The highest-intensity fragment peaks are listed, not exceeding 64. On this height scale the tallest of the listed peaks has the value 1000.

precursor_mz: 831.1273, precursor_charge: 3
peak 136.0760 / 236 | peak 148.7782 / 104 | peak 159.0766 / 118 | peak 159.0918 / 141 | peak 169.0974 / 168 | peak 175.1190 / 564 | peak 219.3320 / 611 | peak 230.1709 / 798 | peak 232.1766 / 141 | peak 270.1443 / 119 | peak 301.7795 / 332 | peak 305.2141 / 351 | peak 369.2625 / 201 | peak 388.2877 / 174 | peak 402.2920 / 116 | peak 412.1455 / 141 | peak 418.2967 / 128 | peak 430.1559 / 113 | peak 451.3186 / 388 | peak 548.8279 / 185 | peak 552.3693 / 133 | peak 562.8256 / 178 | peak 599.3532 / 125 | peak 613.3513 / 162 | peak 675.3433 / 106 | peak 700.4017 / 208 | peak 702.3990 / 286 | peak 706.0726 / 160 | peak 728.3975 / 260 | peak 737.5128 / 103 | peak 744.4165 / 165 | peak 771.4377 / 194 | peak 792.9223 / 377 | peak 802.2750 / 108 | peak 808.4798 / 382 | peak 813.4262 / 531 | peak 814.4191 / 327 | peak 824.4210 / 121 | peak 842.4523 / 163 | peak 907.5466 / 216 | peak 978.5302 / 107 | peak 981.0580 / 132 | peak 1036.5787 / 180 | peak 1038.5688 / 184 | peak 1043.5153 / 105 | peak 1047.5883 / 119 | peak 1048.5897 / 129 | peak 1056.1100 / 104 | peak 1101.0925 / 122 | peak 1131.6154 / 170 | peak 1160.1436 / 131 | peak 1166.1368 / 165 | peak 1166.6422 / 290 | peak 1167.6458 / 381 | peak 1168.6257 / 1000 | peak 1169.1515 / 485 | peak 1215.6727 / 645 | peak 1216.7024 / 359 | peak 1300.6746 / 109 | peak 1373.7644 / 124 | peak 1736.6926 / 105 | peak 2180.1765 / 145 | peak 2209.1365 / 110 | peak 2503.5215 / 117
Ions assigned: 808.4798 y4, 792.9223 b8^2+, 305.2141 whole tag, 728.3975 b7^2+, 907.5466 y5, 369.2625 b1^2+, 1036.5787 y6, 562.8256 b4^2+, 842.4523 b9^2+, 613.3513 b5^2+, 737.5128 b1
Sequences that fit:
* (tmtpro)-K(tmtpro)EEETTEEVK(tmtpro)DEL: good
Chemical formula: C89[13C]21H182N18[15N]6O39; Mass error: +3.1 ppm; Bond coverage: 6 of 12

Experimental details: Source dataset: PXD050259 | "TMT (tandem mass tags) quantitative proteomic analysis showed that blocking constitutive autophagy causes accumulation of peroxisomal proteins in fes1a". In terms of species, the sample is from Arabidopsis thaliana. Recorded for this sample: material: seedlings; medium: MS solid medium. enzyme=trypsin. Instrument and fragmentation method: Q Exactive HF, HCD.